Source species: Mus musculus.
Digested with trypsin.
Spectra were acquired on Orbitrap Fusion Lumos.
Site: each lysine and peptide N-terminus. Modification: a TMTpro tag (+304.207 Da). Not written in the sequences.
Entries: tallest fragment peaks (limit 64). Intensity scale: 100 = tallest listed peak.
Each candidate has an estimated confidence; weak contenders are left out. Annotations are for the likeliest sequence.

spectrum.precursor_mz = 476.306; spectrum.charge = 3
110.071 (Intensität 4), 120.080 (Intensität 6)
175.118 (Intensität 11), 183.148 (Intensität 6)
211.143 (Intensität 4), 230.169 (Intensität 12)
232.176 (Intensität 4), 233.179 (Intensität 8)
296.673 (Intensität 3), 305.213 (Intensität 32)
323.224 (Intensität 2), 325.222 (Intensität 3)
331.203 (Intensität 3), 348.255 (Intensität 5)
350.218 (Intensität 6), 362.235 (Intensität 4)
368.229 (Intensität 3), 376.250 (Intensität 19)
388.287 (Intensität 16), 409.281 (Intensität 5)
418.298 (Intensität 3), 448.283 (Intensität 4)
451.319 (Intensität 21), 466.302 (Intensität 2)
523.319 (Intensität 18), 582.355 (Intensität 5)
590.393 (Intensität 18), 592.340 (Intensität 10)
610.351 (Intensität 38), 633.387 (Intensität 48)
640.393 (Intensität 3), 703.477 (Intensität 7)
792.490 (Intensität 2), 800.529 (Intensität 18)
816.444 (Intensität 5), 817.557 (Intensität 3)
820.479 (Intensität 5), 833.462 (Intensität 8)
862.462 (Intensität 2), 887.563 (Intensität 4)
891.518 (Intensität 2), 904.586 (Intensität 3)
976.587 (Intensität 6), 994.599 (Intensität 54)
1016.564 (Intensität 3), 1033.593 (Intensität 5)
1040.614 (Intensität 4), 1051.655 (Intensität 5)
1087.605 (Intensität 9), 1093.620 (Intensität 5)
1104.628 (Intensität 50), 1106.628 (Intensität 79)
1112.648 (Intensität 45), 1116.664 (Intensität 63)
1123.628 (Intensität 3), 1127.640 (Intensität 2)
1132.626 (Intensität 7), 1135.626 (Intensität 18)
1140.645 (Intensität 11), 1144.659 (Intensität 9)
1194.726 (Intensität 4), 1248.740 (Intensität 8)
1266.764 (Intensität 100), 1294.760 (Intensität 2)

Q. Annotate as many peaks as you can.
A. {"451.32": "y1+ +K", "817.56": "y4+ +PLR", "409.28": "y4++", "904.59": "y5+ +S", "1051.66": "y6+ +F", "376.25": "b1+ +A", "523.32": "b2+ +F", "610.35": "b3+ +S", "820.48": "b5+ +PL", "976.59": "b6+ +R", "590.39": "y2-NH3+", "703.48": "y3-NH3+", "800.53": "y4-NH3+", "887.56": "y5-NH3+", "592.34": "b3-H2O+", "348.26": "a1+", "582.36": "a3+", "792.49": "a5+", "120.08": "imm(F)", "305.21": "cleaved tag"}

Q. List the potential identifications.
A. AFSPLRK (fairly confident, 95%)

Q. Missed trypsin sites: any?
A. The chain stayed uncut after R6, which makes 1.

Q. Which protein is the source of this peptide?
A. Biglycan (Bgn, P28653), residues 134 to 140.

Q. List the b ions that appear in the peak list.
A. b1, b2, b3, b5 and b6.